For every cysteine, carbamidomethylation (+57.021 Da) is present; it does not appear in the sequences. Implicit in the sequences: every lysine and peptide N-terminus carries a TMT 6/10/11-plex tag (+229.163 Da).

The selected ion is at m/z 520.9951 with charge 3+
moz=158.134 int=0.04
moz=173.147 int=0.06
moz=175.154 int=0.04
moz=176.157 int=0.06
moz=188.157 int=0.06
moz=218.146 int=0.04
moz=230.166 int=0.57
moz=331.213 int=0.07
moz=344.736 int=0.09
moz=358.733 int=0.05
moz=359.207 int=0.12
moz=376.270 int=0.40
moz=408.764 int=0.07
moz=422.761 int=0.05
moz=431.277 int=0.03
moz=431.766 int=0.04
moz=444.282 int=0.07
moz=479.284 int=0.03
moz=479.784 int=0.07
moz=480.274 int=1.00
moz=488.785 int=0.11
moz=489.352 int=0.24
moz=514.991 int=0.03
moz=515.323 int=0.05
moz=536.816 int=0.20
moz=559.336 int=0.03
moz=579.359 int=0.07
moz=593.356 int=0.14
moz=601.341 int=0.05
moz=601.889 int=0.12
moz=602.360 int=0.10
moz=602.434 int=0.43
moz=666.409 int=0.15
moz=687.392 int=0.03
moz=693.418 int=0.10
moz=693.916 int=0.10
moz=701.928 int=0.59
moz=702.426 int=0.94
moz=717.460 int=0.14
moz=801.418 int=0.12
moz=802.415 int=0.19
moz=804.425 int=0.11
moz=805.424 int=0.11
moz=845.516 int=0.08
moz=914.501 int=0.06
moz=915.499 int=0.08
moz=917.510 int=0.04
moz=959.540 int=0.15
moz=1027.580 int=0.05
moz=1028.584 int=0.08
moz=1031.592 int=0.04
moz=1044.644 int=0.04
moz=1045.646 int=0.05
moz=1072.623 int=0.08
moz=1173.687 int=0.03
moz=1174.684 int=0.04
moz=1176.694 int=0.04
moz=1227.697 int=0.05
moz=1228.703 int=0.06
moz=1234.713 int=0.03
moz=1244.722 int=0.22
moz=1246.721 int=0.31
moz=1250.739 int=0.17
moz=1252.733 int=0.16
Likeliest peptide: EKQDLIK, probability 0.99
Modified residues: only the fixed ones | Calculated monoisotopic mass: 1559.9855 Da | Error: -14.1 ppm | Bond coverage: 6 of 6 | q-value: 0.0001
Ion assignments: 376.270 (y1) | 489.352 (y2) | 602.434 (y3) | 717.460 (y4) | 845.516 (y5) | 601.889 (y6^2+) | 359.207 (b1) | 358.733 (b2^2+) | 422.761 (b3^2+) | 959.540 (b4) | 480.274 (b4^2+) | 1072.623 (b5) | 536.816 (b5^2+) | 593.356 (b6^2+) | 331.213 (a1) | 514.991 (p-H2O^3+) | 515.323 (p-NH3^3+) | 601.341 (internal-KQD) | 230.166 (tag ion)

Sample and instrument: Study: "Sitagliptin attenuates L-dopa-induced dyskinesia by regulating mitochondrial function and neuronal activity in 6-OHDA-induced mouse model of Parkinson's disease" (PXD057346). Organism of origin: Mus musculus. Conditions of this sample: run type: fraction series; material: striatum; mixed conditions: vehicle + L-dopa and sitagliptin + L-dopa; fraction: fraction 01. Protease used: trypsin. Setup: Orbitrap Exploris 240, HCD.